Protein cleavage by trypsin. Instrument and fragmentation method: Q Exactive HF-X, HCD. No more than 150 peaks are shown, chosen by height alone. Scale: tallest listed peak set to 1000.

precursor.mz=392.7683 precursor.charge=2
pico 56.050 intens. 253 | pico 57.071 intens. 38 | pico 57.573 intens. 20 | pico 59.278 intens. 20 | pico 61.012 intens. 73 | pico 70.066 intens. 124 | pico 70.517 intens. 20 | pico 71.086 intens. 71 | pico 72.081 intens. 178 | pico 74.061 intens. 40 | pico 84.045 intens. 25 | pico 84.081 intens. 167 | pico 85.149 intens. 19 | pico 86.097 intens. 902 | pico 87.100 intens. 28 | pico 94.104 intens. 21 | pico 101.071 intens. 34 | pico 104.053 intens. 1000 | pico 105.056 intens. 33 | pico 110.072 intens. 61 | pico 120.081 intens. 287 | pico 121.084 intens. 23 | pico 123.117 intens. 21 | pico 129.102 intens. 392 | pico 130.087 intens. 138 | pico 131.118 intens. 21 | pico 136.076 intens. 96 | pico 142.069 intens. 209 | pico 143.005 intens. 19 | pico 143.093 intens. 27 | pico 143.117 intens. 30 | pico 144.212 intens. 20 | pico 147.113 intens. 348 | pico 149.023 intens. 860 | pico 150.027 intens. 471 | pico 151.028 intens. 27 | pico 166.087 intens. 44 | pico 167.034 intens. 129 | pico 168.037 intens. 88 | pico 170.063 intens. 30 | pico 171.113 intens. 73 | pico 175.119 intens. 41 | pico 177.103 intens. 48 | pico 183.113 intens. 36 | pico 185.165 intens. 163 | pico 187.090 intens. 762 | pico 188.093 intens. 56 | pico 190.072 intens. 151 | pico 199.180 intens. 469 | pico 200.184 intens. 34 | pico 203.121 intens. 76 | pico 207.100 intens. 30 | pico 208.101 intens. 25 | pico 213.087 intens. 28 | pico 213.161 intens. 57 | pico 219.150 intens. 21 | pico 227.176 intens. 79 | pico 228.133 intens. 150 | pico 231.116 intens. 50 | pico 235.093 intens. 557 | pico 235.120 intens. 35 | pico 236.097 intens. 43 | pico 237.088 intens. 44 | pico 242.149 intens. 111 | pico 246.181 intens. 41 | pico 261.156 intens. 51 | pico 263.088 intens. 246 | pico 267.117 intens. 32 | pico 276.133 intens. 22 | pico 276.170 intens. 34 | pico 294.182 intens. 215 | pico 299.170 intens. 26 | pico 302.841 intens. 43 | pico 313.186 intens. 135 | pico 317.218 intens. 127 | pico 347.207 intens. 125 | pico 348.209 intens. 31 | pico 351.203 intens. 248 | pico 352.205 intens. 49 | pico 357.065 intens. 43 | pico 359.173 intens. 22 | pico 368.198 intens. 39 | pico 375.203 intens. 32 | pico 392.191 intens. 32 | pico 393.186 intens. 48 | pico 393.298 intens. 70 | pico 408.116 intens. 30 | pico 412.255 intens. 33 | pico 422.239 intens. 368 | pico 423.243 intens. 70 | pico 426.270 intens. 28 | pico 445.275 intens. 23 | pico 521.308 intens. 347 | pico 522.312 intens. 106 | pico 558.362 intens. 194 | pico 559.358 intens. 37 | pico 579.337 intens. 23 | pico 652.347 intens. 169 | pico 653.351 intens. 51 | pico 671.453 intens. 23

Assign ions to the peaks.
mz,ion
72.081,imm. V
84.045,imm. Q-NH3
84.081,imm. K-NH3
86.097,imm. L/I
87.100,imm. L/I M+1
101.071,imm. Q
129.102,y1-H2O
130.087,y1-NH3
147.113,y1
199.180,a2
200.184,a2 M+1
227.176,b2
246.181,y2
299.170,int. QAV
313.186,int. LQA
317.218,y3
412.255,int. LQAV
426.270,int. ILQA
445.275,y4
558.362,y5

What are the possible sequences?
LILQAVK, probability 0.95
Probably co-isolated: MMVAGFK, 2+, precursor 392.20. Ions: b2 263.088, y2 294.182, y3 351.203, y4 422.239, y5 521.308, y6 652.347